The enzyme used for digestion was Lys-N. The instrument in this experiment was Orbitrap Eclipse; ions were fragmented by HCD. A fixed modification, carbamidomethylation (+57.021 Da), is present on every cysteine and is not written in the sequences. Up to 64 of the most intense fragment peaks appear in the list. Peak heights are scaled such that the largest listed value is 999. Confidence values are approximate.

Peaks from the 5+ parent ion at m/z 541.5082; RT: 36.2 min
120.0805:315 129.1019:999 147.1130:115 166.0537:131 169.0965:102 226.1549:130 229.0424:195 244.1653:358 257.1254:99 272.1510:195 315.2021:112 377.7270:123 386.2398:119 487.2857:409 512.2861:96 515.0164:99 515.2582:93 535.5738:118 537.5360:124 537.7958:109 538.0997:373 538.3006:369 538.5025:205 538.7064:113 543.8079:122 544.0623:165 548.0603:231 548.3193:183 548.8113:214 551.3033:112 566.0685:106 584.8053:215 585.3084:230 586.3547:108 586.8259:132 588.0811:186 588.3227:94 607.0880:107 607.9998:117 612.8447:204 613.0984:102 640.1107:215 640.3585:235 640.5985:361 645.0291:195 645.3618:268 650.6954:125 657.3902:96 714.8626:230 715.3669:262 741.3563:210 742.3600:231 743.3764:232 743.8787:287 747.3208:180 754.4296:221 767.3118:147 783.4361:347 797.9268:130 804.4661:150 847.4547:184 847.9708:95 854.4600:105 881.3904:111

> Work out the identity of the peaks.
120.08 (b2-H2O 2+); 129.10 (y1-H2O); 147.11 (y1); 226.15 (y2-H2O); 244.17 (y2); 315.20 (y3); 377.73 (y8 2+); 386.24 (y4); 487.29 (y5); 538.10 (precursor-NH3 5+); 538.30 (precursor-NH3 5+ isotope); 538.50 (precursor-NH3 5+ 2nd isotope); 538.71 (precursor-NH3 5+ 3rd isotope); 548.81 (b10 2+); 586.35 (y6); 588.32 (b11-H2O 2+); 608.00 (b16 3+); 640.36 (y7-NH3); 645.36 (b12-NH3 2+); 650.70 (b17 3+); 657.39 (y7); 754.43 (y21 3+); 783.44 (y22 3+); 804.47 (y15 2+)

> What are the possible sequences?
KQVSGPERTIPITREEKPAVTAAPK
Est. probability: 0.99

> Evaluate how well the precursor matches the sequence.
Referenced to the computed m/z of 541.5089, the error is -1.2 ppm.

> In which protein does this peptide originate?
Alpha-crystallin B chain (CRYAB, P02511), residues 150 to 174.

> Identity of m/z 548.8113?
m/z 548.8113 is due to b10 2+, that is, the first 10 residues (KQVSGPERTI), charge 2+.

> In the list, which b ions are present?
b10, b16 and b17.